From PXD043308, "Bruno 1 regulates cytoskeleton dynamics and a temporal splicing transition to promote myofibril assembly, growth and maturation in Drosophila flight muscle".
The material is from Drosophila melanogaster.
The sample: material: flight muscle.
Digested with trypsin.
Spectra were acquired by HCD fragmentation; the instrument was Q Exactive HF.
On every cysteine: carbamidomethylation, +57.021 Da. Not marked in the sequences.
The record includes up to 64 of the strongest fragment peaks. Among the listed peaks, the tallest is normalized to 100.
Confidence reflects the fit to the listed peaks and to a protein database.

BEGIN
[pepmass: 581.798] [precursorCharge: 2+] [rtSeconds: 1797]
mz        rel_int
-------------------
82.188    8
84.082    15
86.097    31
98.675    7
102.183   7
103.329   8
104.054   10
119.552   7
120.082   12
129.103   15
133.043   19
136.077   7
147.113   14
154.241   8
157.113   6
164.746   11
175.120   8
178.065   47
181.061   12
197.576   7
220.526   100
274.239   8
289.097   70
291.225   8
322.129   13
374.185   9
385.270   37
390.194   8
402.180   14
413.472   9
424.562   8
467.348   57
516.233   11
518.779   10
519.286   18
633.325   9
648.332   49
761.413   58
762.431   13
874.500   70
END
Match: CQILESERK (0.99)
PTMs: only the fixed ones | Formula: C47H83N15O17S | Explained intensity: 46% | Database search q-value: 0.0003 | Protein match: PDZ and LIM domain protein Zasp (Zasp52, A1ZA47) | Protein positions: 823-831 | Order not fixed by the main ion series: C1-Q2, S6-R8
Fragment annotation: imm(K-NH3) at 84.082, imm(L/I) at 86.097, y1-H2O at 129.103, a1 at 133.043, y1 at 147.113, b2 at 289.097, a3 at 374.185, b3 at 402.180, y4 at 519.286, y5 at 648.332, y6 at 761.413, y7 at 874.500